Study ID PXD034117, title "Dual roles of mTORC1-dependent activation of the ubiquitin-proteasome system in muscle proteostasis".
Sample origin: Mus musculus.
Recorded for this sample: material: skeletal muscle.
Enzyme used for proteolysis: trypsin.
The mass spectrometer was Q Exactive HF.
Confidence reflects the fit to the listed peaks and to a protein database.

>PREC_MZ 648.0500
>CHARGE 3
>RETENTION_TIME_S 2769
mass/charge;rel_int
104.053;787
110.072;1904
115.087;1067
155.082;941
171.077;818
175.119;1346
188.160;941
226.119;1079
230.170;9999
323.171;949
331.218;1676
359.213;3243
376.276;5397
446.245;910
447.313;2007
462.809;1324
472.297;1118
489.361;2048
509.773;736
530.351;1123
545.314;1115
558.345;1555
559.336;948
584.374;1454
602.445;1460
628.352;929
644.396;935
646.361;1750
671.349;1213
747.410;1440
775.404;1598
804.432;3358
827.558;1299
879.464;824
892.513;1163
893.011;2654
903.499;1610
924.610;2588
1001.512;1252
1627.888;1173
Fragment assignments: cleaved tag = 230.17; y1 = 376.28; b1 = 359.21; y6 = 924.61; y2 = 489.36; b4 = 646.36; a1 = 331.22; b5 = 775.40; y3 = 602.45; y8(2+) = 584.37; y6(2+) = 462.81; y5 = 827.56; b7-17 = 1001.51; b2 = 472.30; int(PQ) = 226.12; int(PPQ) = 323.17; b4-18 = 628.35; b7(2+) = 509.77
Leading candidate: [TMT6plex]-EISSESRPPQILK[TMT6plex], 99%
PTMs: a TMT 6/10/11-plex tag on the N-terminus and a TMT 6/10/11-plex tag on K13; Formula: C80[13C]8H150N20[15N]2O26; Monoisotopic mass: 1941.1301 Da; Cleavages seen: 9 of 12; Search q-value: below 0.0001; Source protein: Protein O-mannosyl-transferase TMTC3 (Tmtc3, Q8BRH0); Precursor neutral mass: 1941.128 Da; Residues the ladder does not order: S6-R7, P9-Q10
Probable co-eluting peptide: [TMT6plex]-DTVTTGVMGAANM[Oxidation]AK[TMT6plex] (3+), giving b2 = 446.25; y2 = 447.31; b3 = 545.31; b5 = 747.41; b6 = 804.43; b7 = 903.50